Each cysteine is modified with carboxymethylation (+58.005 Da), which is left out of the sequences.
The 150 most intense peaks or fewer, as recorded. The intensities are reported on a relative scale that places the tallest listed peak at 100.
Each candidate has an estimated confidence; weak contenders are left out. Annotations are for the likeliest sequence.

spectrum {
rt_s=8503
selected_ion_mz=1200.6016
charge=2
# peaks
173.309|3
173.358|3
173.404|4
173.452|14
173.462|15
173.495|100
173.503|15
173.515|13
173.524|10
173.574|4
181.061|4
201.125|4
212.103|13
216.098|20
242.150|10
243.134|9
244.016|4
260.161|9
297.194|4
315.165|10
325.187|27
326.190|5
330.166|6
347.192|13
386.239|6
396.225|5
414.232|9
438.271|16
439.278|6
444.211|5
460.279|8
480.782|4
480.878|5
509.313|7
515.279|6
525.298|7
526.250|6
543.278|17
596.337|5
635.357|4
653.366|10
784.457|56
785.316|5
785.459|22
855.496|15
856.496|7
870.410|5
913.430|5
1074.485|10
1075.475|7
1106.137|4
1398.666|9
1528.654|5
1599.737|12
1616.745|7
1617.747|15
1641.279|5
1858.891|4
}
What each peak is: 201.13 [b2]; 216.10 [int(GTG)]; 242.15 [y2-H2O]; 243.13 [y2-NH3]; 260.16 [y2]; 315.17 [b3]; 325.19 [int(PNI)]; 326.19 [int(PNI) isotope]; 330.17 [y3-NH3]; 347.19 [y3]; 386.24 [a4]; 396.23 [b4-H2O]; 414.23 [b4]; 438.27 [int(PNII)]; 439.28 [int(PNII) isotope]; 460.28 [y4]; 515.28 [a5]; 526.25 [b5-NH3]; 543.28 [b5]; 653.37 [int(PNIISQ)]; 784.46 [y7]; 785.46 [y7 isotope]; 855.50 [y8]; 856.50 [y8 isotope]; 913.43 [b9]; 1599.74 [b16-NH3]; 1616.75 [b16]
Best hit: SLNVEPDGTGLTCSLAPNIISQL [fairly confident]
Modifications: only the fixed ones
Chemical formula: C102H170N26O38S
Precursor error: -0.1 ppm
Intensity explained: 51%
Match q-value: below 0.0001
Source protein: Peroxiredoxin-5 (PRDX5, A0A8D0VPF4)
Position in protein: 148-170
Protein's organism: Sus scrofa
Stretches of unproven order: S1-L2, P6-T9, G10-L15, P17-I19, Q22-L23

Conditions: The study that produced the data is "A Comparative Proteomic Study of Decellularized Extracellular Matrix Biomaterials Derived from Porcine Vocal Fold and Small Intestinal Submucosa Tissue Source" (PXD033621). Species of origin: Sus scrofa. Conditions of this sample: material: vocal fold; treatment: decellularized. Digestion was done with trypsin. Instrument | Orbitrap Fusion.